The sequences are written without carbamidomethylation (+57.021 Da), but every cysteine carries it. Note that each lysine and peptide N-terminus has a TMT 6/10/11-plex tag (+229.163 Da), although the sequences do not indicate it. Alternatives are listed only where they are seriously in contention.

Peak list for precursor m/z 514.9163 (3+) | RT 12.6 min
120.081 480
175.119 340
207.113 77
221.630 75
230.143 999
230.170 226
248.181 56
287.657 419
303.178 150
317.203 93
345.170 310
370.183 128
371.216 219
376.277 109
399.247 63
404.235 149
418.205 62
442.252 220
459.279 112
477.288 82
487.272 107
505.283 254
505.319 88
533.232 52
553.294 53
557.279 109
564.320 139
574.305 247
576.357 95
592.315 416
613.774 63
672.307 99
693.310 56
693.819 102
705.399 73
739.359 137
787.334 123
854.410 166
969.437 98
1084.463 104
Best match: SSTSFDDDAGRR
P(correct): 99%
Modified residues: only the fixed ones
Error: -0.2 ppm
Explained intensity: 81%
Backbone bonds with an ion: 8 of 11
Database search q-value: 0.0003
From protein: Protein piccolo (Pclo, Q9JKS6)
Location: 1562-1573
Organism: Rattus norvegicus
Residues whose order the peaks leave open: F5-D6, A9-R11
Peak annotations: Imm-F at 120.081, y1 at 175.119, y4-NH3++ at 221.630, y4++ at 230.143, whole tag at 230.170, y5++ at 287.657, b1 at 317.203, y6++ at 345.170, y3-NH3 at 371.216, b2 at 404.235, y4-NH3 at 442.252, y4 at 459.279, a3 at 477.288, b3-H2O at 487.272, b3 at 505.283, y5-NH3 at 557.279, a4 at 564.320, y5 at 574.305, b4 at 592.315, y11++ at 613.774, y6-NH3 at 672.307, y7-NH3 at 787.334, b6 at 854.410, b7 at 969.437, b8 at 1084.463

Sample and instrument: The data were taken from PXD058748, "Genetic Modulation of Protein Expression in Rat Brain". Material from Rattus norvegicus was analysed. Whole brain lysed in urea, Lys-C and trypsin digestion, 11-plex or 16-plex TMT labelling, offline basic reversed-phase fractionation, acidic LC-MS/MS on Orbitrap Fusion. Recorded for this sample: material: whole brain. enzyme=trypsin. Fragmentation was carried out by HCD, with Orbitrap Fusion as the instrument.